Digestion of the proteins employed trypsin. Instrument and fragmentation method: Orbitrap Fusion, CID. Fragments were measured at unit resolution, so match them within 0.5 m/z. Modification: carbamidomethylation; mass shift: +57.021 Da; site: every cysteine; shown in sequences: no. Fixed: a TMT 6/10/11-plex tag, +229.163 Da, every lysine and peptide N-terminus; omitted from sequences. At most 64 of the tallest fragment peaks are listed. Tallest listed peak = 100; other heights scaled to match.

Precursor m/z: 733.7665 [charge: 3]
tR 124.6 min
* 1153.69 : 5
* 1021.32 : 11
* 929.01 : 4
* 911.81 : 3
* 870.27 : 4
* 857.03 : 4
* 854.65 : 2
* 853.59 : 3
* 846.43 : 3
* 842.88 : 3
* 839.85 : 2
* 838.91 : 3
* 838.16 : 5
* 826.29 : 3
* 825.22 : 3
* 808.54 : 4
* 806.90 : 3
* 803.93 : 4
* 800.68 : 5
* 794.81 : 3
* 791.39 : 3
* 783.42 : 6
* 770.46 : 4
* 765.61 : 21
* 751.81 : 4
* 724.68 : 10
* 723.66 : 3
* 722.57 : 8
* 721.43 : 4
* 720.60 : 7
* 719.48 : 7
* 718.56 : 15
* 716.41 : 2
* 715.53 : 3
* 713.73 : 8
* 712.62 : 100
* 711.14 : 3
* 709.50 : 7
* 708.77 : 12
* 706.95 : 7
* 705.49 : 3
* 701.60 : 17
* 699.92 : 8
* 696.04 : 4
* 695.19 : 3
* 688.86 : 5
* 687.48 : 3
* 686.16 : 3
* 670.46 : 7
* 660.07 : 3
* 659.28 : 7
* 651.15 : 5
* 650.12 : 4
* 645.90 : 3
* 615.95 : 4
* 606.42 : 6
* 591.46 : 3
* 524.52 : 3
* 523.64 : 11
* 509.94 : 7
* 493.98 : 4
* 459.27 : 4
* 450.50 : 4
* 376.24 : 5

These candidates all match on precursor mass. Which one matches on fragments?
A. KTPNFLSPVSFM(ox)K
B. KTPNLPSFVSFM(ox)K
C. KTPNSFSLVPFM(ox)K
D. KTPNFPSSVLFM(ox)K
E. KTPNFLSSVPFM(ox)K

It's D: KTPNFPSSVLFM(ox)K.

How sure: very strong, 99%
Assignments: 376.24 = y1, 783.42 = y4, 1153.69 = y8, 708.77 = b9 2+, 765.61 = b10 2+, 699.92 = b9-H2O 2+, 523.64 = y2 or b5 2+